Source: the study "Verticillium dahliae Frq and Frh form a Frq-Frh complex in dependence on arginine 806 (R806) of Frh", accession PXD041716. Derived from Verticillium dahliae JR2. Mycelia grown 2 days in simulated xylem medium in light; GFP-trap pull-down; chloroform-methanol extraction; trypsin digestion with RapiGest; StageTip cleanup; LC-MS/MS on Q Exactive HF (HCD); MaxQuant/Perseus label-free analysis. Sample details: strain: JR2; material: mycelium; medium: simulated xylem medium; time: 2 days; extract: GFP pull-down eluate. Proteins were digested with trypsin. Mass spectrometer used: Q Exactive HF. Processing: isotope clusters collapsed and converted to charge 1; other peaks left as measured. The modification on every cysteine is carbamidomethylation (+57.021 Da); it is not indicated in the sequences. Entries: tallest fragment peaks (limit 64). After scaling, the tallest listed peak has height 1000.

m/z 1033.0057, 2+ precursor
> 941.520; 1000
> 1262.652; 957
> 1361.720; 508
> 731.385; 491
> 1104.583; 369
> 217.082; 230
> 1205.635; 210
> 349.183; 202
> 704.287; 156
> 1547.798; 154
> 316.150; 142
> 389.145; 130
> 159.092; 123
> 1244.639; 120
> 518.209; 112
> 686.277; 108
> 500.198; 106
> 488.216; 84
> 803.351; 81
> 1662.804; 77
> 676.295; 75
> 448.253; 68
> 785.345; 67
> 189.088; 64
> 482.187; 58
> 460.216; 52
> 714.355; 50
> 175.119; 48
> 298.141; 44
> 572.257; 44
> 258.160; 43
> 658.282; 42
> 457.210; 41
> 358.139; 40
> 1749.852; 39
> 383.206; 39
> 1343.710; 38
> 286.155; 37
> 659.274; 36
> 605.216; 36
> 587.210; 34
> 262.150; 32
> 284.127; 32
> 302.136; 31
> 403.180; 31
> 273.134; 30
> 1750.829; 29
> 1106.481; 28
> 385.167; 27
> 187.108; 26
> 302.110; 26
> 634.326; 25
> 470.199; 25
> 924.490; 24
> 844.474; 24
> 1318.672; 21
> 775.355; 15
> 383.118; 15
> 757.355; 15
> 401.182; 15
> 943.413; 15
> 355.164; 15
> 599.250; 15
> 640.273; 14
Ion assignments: y1 +R 175.119 | y2 +S 262.150 | y3 +S 349.183 | y4 +V 448.253 | y5 +W 634.326 | y6 +P 731.385 | y7 +L 844.474 | y8 +P 941.520 | y9 +Y 1104.583 | y10 +T 1205.635 | y11 +G 1262.652 | y12 +V 1361.720 | y13 +W 1547.798 | y15 +SD 1749.852 | b2 +SE 217.082 | b3 +V 316.150 | b4 +S 403.180 | b5 +D 518.209 | b6 +W 704.287 | b7 +V 803.351 | y6-NH3 714.355 | y8-NH3 924.490 | y11-H2O 1244.639 | y12-H2O 1343.710 | b3-H2O 298.141 | b4-H2O 385.167 | b5-H2O 500.198 | b6-H2O 686.277 | b7-H2O 785.345 | b9-H2O 943.413 | b10-H2O 1106.481 | a2 189.088 | a6 676.295 | int(VS) 187.108 | int(WV-CO) 258.160 | int(WV) 286.155 | int(VSD) 302.136 | int(PWV) 383.206 | int(SDW) 389.145 | int(DWV) 401.182 | int(WVSS) 460.216 | int(VSDW) 488.216 | imm W 159.092
Peptide call: SEVSDWVGTYPLPWVSSR - secure
Mods: none
Calculated monoisotopic mass: 2063.9953 Da
Cleavages seen: 16 of 17
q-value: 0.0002
Precursor neutral mass: 2063.997 Da